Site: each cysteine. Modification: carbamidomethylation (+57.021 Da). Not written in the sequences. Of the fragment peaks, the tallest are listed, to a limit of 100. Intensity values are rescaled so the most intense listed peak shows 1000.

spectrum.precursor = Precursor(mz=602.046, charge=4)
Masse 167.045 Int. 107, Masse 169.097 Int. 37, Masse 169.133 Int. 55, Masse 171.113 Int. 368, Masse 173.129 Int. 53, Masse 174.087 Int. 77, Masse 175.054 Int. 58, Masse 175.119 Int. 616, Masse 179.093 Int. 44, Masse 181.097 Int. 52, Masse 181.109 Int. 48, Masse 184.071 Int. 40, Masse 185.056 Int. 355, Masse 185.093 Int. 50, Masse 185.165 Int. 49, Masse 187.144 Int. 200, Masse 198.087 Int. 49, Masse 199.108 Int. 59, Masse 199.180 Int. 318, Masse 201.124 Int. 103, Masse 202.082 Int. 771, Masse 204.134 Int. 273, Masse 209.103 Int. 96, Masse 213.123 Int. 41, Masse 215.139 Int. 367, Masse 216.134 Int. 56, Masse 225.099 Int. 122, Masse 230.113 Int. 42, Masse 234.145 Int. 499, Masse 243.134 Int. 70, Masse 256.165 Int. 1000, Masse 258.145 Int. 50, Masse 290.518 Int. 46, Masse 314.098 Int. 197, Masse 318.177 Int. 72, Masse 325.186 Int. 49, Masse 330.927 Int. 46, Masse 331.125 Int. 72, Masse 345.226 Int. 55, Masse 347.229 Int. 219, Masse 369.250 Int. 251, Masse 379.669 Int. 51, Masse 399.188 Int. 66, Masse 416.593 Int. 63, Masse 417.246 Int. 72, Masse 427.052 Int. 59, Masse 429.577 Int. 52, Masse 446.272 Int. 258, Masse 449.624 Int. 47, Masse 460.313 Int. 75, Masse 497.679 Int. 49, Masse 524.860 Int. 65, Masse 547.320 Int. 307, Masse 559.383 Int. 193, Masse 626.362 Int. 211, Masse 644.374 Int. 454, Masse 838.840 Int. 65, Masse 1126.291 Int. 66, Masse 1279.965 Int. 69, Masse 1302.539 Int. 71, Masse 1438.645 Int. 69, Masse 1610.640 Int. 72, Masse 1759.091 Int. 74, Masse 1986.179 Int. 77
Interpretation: SNELMAHSYSHLYDIPTTGLR, probability 90%
Mods: none
Chemical formula: C105H161N29O34S
Calculated monoisotopic mass: 2404.1481 Da
Intensity explained: 35%
Cleavages seen: 7 of 20
Neutral mass: 2404.155 Da
Fragment ions:
y1 175.119
y3 345.226
y4 446.272
y5 547.320
y6 644.374
b2 202.082
b3 331.125
y6-H2O 626.362
b2-H2O 184.071
b2-NH3 185.056
b3-NH3 314.098
a2 174.087

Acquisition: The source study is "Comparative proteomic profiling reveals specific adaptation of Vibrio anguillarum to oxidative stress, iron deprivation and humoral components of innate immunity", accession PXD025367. This sample is of Vibrio anguillarum origin. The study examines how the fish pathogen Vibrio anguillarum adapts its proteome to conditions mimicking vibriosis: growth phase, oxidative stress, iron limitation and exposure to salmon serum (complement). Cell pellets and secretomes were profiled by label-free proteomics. Cleavage enzyme: trypsin. The instrument was Q Exactive, and the fragmentation method was HCD.